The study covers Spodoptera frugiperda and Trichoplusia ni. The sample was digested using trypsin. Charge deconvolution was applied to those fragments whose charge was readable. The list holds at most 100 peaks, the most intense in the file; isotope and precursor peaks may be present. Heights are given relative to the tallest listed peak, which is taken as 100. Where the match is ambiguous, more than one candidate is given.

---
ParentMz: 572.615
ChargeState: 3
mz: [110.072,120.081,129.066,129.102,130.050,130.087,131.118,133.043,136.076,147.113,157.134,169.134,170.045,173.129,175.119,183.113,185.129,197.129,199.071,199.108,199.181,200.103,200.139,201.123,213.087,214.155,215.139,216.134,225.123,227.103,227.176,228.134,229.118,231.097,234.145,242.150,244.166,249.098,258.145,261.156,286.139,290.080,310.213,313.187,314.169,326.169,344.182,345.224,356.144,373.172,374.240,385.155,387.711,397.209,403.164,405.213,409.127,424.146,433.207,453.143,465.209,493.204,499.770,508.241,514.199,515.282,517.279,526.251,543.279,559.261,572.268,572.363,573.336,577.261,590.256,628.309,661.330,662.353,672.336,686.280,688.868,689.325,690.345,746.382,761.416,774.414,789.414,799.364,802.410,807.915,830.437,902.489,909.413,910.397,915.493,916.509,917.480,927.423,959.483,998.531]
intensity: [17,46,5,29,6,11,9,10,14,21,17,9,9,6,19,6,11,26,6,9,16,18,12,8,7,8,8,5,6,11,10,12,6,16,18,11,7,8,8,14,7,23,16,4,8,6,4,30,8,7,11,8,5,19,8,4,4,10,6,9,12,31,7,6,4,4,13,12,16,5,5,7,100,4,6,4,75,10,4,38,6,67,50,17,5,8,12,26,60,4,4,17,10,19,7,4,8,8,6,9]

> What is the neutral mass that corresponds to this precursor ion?
A neutral mass of 1714.823 Da follows from (m/z − 1.00728) × 3.

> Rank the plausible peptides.
KEDIGFVQIC[Carbamidomethyl]EYSK
Posterior probability: 99%
Close rivals: nothing close

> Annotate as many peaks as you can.
y1: 147.113
y2: 234.145
y3: 397.209
y3^2: 199.108
y4: 526.251
y5: 686.280
y6: 799.364
y7: 927.423
y11^2: 672.336
b2: 258.145
b3: 373.172
b5: 543.279
b6: 690.345
b7: 789.414
b8: 917.480
y1-H2O: 129.102
y1-NH3: 130.087
y2-H2O: 216.134
y4-H2O: 508.241
y7-H2O: 909.413
y7-NH3: 910.397
b3-NH3: 356.144
a5: 515.282
a6: 662.353
a7: 761.416
int. DIG: 286.139
int. IC[Carbamidomethyl]E-H2O: 385.155
int. IC[Carbamidomethyl]E: 403.164
int. DIGF: 433.207
int. C[Carbamidomethyl]EY: 453.143
imm F: 120.081
imm C(cam): 133.043
imm Y: 136.076

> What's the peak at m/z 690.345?
The peak at m/z 690.345 is the ion b6, which here means the first 6 residues (KEDIGF), charge 1+.

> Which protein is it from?
U3 small nucleolar RNA-associated protein 25 homolog (LOC118275546, A0A9R0DE05, Spodoptera frugiperda), residues 624 to 637 (not unique: other genes encoding it, 2).

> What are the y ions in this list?
y1, y2, y3, y4, y5, y6, y7 and y11.